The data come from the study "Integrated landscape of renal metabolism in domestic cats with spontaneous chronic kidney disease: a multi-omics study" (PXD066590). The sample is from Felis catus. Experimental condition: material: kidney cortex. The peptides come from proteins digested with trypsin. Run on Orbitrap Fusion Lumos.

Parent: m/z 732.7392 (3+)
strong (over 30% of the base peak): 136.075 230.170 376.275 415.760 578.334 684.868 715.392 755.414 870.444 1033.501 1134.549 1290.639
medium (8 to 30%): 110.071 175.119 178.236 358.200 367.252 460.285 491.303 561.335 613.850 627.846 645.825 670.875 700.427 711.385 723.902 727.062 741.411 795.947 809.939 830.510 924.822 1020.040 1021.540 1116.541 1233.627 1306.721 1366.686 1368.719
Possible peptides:
  [TMT6plex]-K[TMT6plex]GAN[Deamidated]GYGFNLHSDK[TMT6plex] [98%]
Modified residues: a TMT 6/10/11-plex tag on the N-terminus, a TMT 6/10/11-plex tag on K1, deamidation on N4 and a TMT 6/10/11-plex tag on K14 | Formula: C90[13C]12H157N22[15N]3O28 | Protein match: Na(+)/H(+) exchange regulatory cofactor NHE-RF (SLC9A3R1, A0ABI8AF27) | Location: 166-179 | Species: Felis catus | Order not shown by the fragments: K1-N4, G5-F8
Fragment annotation: 110.071 [immonium H], 136.075 [immonium Y], 230.170 [whole tag], 358.200 [y4^2], 376.275 [y1], 415.760 [b4^2], 491.303 [y2], 578.334 [y3], 627.846 [b8^2], 684.868 [b9^2], 715.392 [y4], 727.062 [prec-NH3^3], 741.411 [b10^2], 809.939 [b11^2], 830.510 [b4], 1366.686 [y10], 1368.719 [b9]